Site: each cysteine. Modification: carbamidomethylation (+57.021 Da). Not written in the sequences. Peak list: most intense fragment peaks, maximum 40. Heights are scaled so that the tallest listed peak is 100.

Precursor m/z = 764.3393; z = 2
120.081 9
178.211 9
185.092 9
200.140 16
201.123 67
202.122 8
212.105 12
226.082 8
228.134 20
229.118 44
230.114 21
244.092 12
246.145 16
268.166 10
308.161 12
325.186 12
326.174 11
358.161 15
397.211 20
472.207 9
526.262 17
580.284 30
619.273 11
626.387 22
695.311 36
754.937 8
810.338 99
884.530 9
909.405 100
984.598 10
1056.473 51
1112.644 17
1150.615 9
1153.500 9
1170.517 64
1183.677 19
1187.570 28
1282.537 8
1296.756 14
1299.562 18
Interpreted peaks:
| m/z | ion |
|---|---|
| 580.284 | y5 |
| 695.311 | y6 |
| 810.338 | y7 |
| 909.405 | y8 |
| 1056.473 | y9 |
| 1170.517 | y10 |
| 1299.562 | y11 |
| 229.118 | b2 |
| 358.161 | b3 |
| 472.207 | b4 |
| 619.273 | b5 |
| 1153.500 | y10-NH3 |
| 1282.537 | y11-NH3 |
| 201.123 | a2 |
| 226.082 | int(EN-H2O) |
| 244.092 | int(EN) |
| 120.081 | Imm-F |
Proposed sequence: DLENFVDDNSFGR, high
Modified residues: none
Calculated monoisotopic mass: 1526.6638 Da
Mass error: +0.2 ppm
Source protein: 4F2 cell-surface antigen heavy chain-like isoform X1 (LOC113506918, A0A7E5WXJ6)
Precursor neutral mass: 1526.664 Da
Order not shown by the fragments: D1-L2, N9-R13

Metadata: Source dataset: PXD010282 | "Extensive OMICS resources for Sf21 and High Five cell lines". The study covers Spodoptera frugiperda and Trichoplusia ni. The enzyme used for digestion was trypsin. Fragments with a clear isotope pattern were recalculated as singly charged ions.